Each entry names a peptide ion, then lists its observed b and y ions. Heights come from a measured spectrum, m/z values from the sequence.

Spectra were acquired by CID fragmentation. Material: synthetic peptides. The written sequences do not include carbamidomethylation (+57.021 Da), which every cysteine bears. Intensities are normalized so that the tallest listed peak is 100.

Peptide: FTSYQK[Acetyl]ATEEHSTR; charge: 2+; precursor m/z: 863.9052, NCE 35
{1552.69, 4}(b13) {1478.69, 6}(y12) {1451.64, 5}(b12)
{1391.66, 5}(y11) {1364.61, 18}(b11) {1228.59, 32}(y10)
{1227.55, 7}(b10) {1100.53, 65}(y9) {1098.51, 6}(b9)
{969.47, 5}(b8) {930.43, 100}(y8) {868.42, 2}(b7)
{859.39, 17}(y7) {797.38, 13}(b6) {790.37, 13}(y13 2+)
{758.34, 40}(y6) {739.85, 99}(y12 2+) {696.33, 36}(y11 2+)
{629.30, 61}(y5) {627.28, 7}(b5) {614.80, 11}(y10 2+)
{550.77, 2}(y9 2+) {500.26, 55}(y4) {499.22, 4}(b4)
{434.71, 2}(b7 2+) {430.20, 1}(y7 2+) {363.20, 22}(y3)
{336.16, 2}(b3) {276.17, 4}(y2)

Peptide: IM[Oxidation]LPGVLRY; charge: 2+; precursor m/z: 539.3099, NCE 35
{964.53, 1}(y8) {896.54, 2}(b8) {817.49, 56}(y7)
{740.44, 5}(b7) {704.41, 100}(y6) {627.35, 5}(b6)
{607.36, 3}(y5) {550.33, 1}(y4) {482.77, 4}(y8 2+)
{451.27, 7}(y3) {448.77, 18}(b8 2+) {409.25, 8}(y7 2+)
{374.21, 47}(b3) {352.71, 2}(y6 2+) {338.18, 5}(y2)
{261.13, 37}(b2) {182.08, 1}(y1)

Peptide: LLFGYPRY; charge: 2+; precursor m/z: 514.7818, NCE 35
{915.47, 1}(y7) {802.39, 100}(y6) {655.32, 27}(y5)
{598.30, 10}(y4) {594.33, 14}(b5) {458.24, 4}(y7 2+)
{435.24, 25}(y3) {431.27, 4}(b4) {424.24, 2}(b7 2+)
{401.70, 37}(y6 2+) {374.24, 9}(b3) {227.18, 32}(b2)

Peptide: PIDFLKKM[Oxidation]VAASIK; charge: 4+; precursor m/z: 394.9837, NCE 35
{683.89, 5}(y12 2+) {659.37, 9}(b12 2+) {626.38, 6}(y11 2+)
{615.85, 1}(b11 2+) {588.37, 5}(y6) {586.32, 2}(b5)
{580.33, 2}(b10 2+) {552.84, 4}(y10 2+) {544.81, 10}(b9 2+)
{496.30, 11}(y9 2+) {495.28, 1}(b8 2+) {493.96, 41}(y13 3+)
{489.30, 17}(y5) {477.61, 4}(b13 3+) {473.24, 17}(b4)
{456.26, 23}(y12 3+) {439.91, 2}(b12 3+) {432.25, 2}(y8 2+)
{421.76, 4}(b7 2+) {418.27, 100}(y4) {410.90, 2}(b11 3+)
{368.90, 2}(y10 3+) {368.21, 1}(y7 2+) {363.54, 7}(b9 3+)
{347.23, 11}(y3) {331.20, 1}(y9 3+) {330.52, 2}(b8 3+)
{326.17, 18}(b3) {260.20, 4}(y2) {211.14, 7}(b2)
{147.11, 6}(y1) {130.60, 5}(y2 2+)

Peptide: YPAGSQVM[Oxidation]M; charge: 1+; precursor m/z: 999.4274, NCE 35
{850.38, 41}(b8) {836.36, 26}(y8) {739.31, 18}(y7)
{703.34, 100}(b7) {668.27, 35}(y6) {611.25, 6}(y5)
{604.27, 42}(b6) {524.22, 5}(y4) {476.21, 5}(b5)
{396.16, 9}(y3) {389.18, 3}(b4) {332.16, 3}(b3)
{297.09, 6}(y2)

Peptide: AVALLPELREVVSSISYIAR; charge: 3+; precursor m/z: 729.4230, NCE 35
{1290.78, 2}(b12) {1191.71, 4}(b11) {1092.64, 3}(b10)
{1008.58, 29}(y18 2+) {1006.57, 10}(b19 2+) {995.55, 11}(y9)
{973.06, 12}(y17 2+) {971.06, 15}(b18 2+) {963.60, 2}(b9)
{916.52, 25}(y16 2+) {914.51, 5}(b17 2+) {896.48, 19}(y8)
{859.98, 100}(y15 2+) {832.98, 33}(b16 2+) {811.45, 2}(y14 2+)
{809.45, 10}(y7) {807.50, 3}(b8) {789.47, 11}(b15 2+)
{746.93, 2}(y13 2+) {722.42, 10}(y6) {694.41, 2}(b7)
{690.39, 3}(y12 2+) {689.41, 13}(b13 2+) {645.89, 27}(b12 2+)
{612.34, 1}(y11 2+) {609.34, 48}(y5) {596.36, 20}(b11 2+)
{547.81, 2}(y10 2+) {546.82, 3}(b10 2+) {522.30, 22}(y4)
{498.28, 3}(y9 2+) {468.32, 13}(b5) {359.24, 3}(y3)
{355.23, 5}(b4) {246.16, 2}(y2) {242.15, 2}(b3)

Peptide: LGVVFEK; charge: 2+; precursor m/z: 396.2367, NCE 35
{678.38, 100}(y6) {645.36, 6}(b6) {621.36, 94}(y5)
{522.29, 98}(y4) {516.32, 2}(b5) {423.22, 45}(y3)
{369.25, 15}(b4) {311.18, 12}(y5 2+) {276.16, 4}(y2)
{270.18, 28}(b3) {171.11, 34}(b2) {147.11, 5}(y1)

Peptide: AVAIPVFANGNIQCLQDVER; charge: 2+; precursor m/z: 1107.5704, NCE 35
{1910.98, 1}(b18) {1859.91, 26}(y16) {1811.91, 1}(b17)
{1696.88, 3}(b16) {1663.79, 9}(y14) {1568.83, 3}(b15)
{1516.72, 11}(y13) {1455.74, 2}(b14) {1445.68, 15}(y12)
{1331.64, 14}(y11) {1295.71, 4}(b13) {1274.62, 5}(y10)
{1167.65, 7}(b12) {1160.57, 7}(y9) {1054.57, 3}(b11)
{1047.49, 21}(y8) {1022.52, 5}(y18 2+) {987.00, 22}(y17 2+)
{940.53, 2}(b10) {930.46, 100}(y16 2+) {919.43, 16}(y7)
{883.50, 2}(b9) {832.40, 3}(y14 2+) {769.46, 3}(b8)
{759.40, 7}(y6) {698.42, 2}(b7) {646.32, 8}(y5)
{551.36, 2}(b6) {518.26, 8}(y4) {403.23, 3}(y3)
{355.23, 2}(b4)

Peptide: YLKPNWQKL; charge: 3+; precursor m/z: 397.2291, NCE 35
{785.43, 3}(y6) {574.33, 3}(y4) {529.79, 9}(b8 2+)
{513.81, 40}(y8 2+) {457.27, 42}(y7 2+) {388.26, 100}(y3)
{308.68, 2}(b5 2+) {287.67, 1}(y4 2+) {277.15, 8}(b2)
{260.20, 3}(y2) {132.10, 13}(y1)

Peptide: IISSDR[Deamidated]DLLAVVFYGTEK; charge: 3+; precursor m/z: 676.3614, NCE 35
{1283.72, 4}(b12) {1184.65, 13}(b11) {1085.58, 22}(b10)
{1014.55, 13}(b9) {1013.53, 6}(y9) {957.50, 4}(y17 2+)
{942.49, 13}(y8) {940.99, 2}(b17 2+) {901.46, 40}(b8)
{876.46, 6}(b16 2+) {843.42, 48}(y7) {825.94, 25}(b15 2+)
{797.43, 31}(b14 2+) {788.38, 3}(b7) {744.36, 66}(y6)
{715.90, 43}(b13 2+) {642.36, 100}(b12 2+) {620.35, 2}(y11 2+)
{597.29, 30}(y5) {592.83, 77}(b11 2+) {563.81, 7}(y10 2+)
{543.30, 27}(b10 2+) {516.27, 2}(b5) {507.27, 11}(y9 2+)
{471.75, 8}(y8 2+) {451.23, 2}(b8 2+) {434.22, 24}(y4)
{422.22, 8}(y7 2+) {377.20, 17}(y3) {337.18, 1}(b6 2+)
{276.16, 3}(y2) {227.18, 4}(b2)

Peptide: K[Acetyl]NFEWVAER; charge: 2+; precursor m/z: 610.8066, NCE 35
{1050.50, 14}(y8) {1046.49, 10}(b8) {936.46, 100}(y7)
{917.45, 9}(b7) {846.41, 23}(b6) {789.39, 58}(y6)
{747.35, 17}(b5) {660.35, 78}(y5) {561.27, 30}(b4)
{474.27, 56}(y4) {468.73, 1}(y7 2+) {432.22, 31}(b3)
{375.20, 75}(y3) {304.16, 18}(y2) {285.16, 37}(b2)
{175.12, 4}(y1)

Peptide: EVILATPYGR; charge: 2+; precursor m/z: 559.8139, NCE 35
{944.51, 1}(b9) {890.51, 17}(y8) {777.43, 40}(y7)
{664.34, 69}(y6) {627.37, 19}(b6) {593.30, 100}(y5)
{526.32, 33}(b5) {495.29, 2}(y9 2+) {492.26, 76}(y4)
{455.29, 19}(b4) {445.76, 20}(y8 2+) {395.20, 2}(y3)
{389.22, 3}(y7 2+) {342.20, 19}(b3) {297.16, 1}(y5 2+)
{232.14, 1}(y2) {229.12, 15}(b2) {175.12, 3}(y1)

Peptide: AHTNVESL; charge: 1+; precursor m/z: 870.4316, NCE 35
{799.39, 16}(y7) {739.34, 65}(b7) {662.34, 22}(y6)
{652.30, 100}(b6) {561.29, 4}(y5) {523.26, 74}(b5)
{447.24, 3}(y4) {424.19, 11}(b4) {310.15, 5}(b3)

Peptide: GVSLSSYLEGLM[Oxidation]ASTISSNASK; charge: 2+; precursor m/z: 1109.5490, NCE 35
{1984.95, 6}(b20) {1913.92, 4}(b19) {1861.88, 6}(y18)
{1799.87, 2}(b18) {1774.85, 10}(y17) {1712.84, 8}(b17)
{1687.82, 11}(y16) {1625.81, 28}(b16) {1524.76, 38}(y15)
{1512.73, 5}(b15) {1411.68, 71}(y14) {1324.65, 20}(b13)
{1282.63, 100}(y13) {1253.61, 14}(b12) {1225.61, 20}(y12)
{1112.53, 2}(y11) {1081.04, 3}(y21 2+) {1031.50, 10}(y20 2+)
{993.49, 6}(b10) {987.99, 4}(y19 2+) {965.49, 49}(y10)
{936.47, 14}(b9) {931.45, 3}(y18 2+) {894.45, 48}(y9)
{844.41, 3}(y16 2+) {807.42, 38}(b8) {762.88, 5}(y15 2+)
{706.37, 18}(y7) {694.34, 5}(b7) {641.82, 2}(y13 2+)
{593.29, 67}(y6) {556.77, 1}(y11 2+) {531.28, 1}(b6)
{506.26, 12}(y5) {444.25, 2}(b5) {419.22, 5}(y4)